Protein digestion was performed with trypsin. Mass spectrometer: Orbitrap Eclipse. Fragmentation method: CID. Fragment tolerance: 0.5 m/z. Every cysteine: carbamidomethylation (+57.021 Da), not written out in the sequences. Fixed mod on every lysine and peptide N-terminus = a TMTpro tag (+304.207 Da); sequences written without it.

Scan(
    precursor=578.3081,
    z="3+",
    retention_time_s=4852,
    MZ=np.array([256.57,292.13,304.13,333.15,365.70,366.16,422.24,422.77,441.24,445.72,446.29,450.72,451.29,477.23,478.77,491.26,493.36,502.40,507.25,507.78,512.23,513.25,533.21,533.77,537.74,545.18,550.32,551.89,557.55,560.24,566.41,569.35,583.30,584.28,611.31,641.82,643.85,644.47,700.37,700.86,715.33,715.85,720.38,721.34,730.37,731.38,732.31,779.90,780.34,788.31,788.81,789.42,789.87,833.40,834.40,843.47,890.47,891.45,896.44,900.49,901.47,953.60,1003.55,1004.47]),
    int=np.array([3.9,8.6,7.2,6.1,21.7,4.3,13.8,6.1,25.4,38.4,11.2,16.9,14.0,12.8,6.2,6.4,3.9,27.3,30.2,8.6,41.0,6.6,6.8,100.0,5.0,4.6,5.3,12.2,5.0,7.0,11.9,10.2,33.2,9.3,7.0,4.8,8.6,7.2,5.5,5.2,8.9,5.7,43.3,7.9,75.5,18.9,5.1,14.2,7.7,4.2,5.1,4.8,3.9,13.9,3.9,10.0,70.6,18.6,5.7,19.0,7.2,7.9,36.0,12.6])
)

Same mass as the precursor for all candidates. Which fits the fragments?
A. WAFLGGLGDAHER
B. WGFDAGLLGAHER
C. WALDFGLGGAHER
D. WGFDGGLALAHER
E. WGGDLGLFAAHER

Best fit: E

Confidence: 99%
Ion assignments: 730.37 y6, 890.47 b6, 720.38 b4, 512.23 y4, 445.72 b6^2, 1003.55 b7, 583.30 y5, 507.25 y9^2, 502.40 b7^2, 441.24 y3, 365.70 y6^2, 900.49 y8, 731.38 y6 M+1, 891.45 b6 M+1, 450.72 y8^2, 779.90 b12^2, 833.40 b5, 422.24 y7^2, 1004.47 b7 M+1, 843.47 y7, 584.28 y5 M+1, 715.33 b11^2, 292.13 y5^2, 721.34 b4 M+1, 901.47 y8 M+1, 304.13 y2, 611.31 b9^2, 513.25 y4 M+1, 491.26 b1, 834.40 b5 M+1, 493.36 b7-18^2